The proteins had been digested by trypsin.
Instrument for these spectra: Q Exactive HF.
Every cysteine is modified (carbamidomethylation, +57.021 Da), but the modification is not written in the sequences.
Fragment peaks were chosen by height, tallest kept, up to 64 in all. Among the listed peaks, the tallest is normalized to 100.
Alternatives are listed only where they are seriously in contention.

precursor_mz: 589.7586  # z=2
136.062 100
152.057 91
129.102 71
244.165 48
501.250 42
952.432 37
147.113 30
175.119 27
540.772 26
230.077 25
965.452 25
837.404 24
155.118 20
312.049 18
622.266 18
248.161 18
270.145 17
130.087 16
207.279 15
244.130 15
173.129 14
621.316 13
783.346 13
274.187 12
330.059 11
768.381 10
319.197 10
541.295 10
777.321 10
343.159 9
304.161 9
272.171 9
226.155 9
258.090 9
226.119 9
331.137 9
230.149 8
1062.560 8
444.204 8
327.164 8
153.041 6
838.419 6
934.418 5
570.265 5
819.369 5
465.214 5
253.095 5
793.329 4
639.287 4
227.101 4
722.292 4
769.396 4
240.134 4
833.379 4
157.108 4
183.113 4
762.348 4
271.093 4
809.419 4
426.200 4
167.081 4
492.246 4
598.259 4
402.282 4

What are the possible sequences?
- KDS(ph)FSSQATK, 98%

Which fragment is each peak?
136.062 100 [unknown]
152.057 91 [unknown]
129.102 71 [y1-H2O]
244.165 48 [unknown]
501.250 42 [unknown]
952.432 37 [y9-H3PO4]
147.113 30 [y1]
175.119 27 [unknown]
540.772 26 [parent-H3PO4++]
230.077 25 [unknown]
965.452 25 [unknown]
837.404 24 [y8-H3PO4]
155.118 20 [unknown]
312.049 18 [unknown]
622.266 18 [unknown]
248.161 18 [y2]
270.145 17 [unknown]
130.087 16 [y1-NH3]
207.279 15 [unknown]
244.130 15 [b2]
173.129 14 [unknown]
621.316 13 [y6]
783.346 13 [unknown]
274.187 12 [unknown]
330.059 11 [unknown]
768.381 10 [y7]
319.197 10 [y3]
541.295 10 [unknown]
777.321 10 [unknown]
343.159 9 [unknown]
304.161 9 [unknown]
272.171 9 [unknown]
226.155 9 [unknown]
258.090 9 [unknown]
226.119 9 [b2-H2O]
331.137 9 [unknown]
230.149 8 [y2-H2O]
1062.560 8 [unknown]
444.204 8 [unknown]
327.164 8 [unknown]
153.041 6 [unknown]
838.419 6 [unknown]
934.418 5 [b9-H3PO4]
570.265 5 [unknown]
819.369 5 [unknown]
465.214 5 [unknown]
253.095 5 [unknown]
793.329 4 [unknown]
639.287 4 [unknown]
227.101 4 [b2-NH3]
722.292 4 [unknown]
769.396 4 [unknown]
240.134 4 [unknown]
833.379 4 [b8-H3PO4]
157.108 4 [unknown]
183.113 4 [unknown]
762.348 4 [b7-H3PO4]
271.093 4 [unknown]
809.419 4 [unknown]
426.200 4 [unknown]
167.081 4 [unknown]
492.246 4 [unknown]
598.259 4 [unknown]
402.282 4 [unknown]

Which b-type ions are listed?
b2.

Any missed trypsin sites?
1, located after K1.

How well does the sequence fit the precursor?
That is an error of +0.9 ppm, since the calculated m/z is 589.7581.

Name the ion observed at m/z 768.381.
At m/z 768.381: y7, corresponding to the last 7 residues (FSSQATK), charge 1+.